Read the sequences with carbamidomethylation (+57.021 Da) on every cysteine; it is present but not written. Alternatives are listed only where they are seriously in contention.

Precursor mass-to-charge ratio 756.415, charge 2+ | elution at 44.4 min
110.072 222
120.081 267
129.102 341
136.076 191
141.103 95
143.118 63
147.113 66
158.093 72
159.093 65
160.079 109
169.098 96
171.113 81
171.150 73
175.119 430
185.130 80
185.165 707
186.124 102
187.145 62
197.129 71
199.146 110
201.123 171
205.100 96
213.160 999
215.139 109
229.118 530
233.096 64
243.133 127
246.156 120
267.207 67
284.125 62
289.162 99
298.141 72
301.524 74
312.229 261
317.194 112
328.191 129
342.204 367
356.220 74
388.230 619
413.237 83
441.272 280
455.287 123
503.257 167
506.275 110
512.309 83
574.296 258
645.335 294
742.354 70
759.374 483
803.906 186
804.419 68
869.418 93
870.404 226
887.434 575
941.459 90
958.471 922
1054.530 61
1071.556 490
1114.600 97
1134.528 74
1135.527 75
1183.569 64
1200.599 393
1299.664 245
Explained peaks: b2 = 213.160 | y10 = 958.471 | a2 = 185.165 | y4 = 388.230 | y9 = 887.434 | int(VE) = 229.118 | y11 = 1071.556 | y8 = 759.374 | y1 = 175.119 | y12 = 1200.599 | int(VEL) = 342.204 | y7 = 645.335 | b4 = 441.272 | b3 = 312.229 | y6 = 574.296 | y13 = 1299.664 | y9-17 = 870.404 | int(VE-28) = 201.123 | y5 = 503.257 | int(EL) = 243.133 | y2 = 246.156 | y3 = 317.194 | int(VV) = 199.146 | int(EL-28) = 215.139 | y9-18 = 869.418 | int(VELA) = 413.237 | int(LA) = 185.130 | int(VV-28) = 171.150 | y1-17 = 158.093 | y8-17 = 742.354 | y12-17 = 1183.569 | y11-17 = 1054.530
Best hit: LVVELAQNAADAAAR, high, 99%
Calculated mass: 1510.8104 Da
Explained intensity: 73%
Cleavages seen: 13 of 14
From protein: Molecular chaperone Hsp90 (OGH68_16155, A0ABY6I780)
Neutral mass: 1510.815 Da
Stretches of unproven order: L1-V2

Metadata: Sample from Streptomyces peucetius subsp. caesius. Digestion protease: trypsin. Precursors were fragmented using HCD; instrument: Q Exactive HF.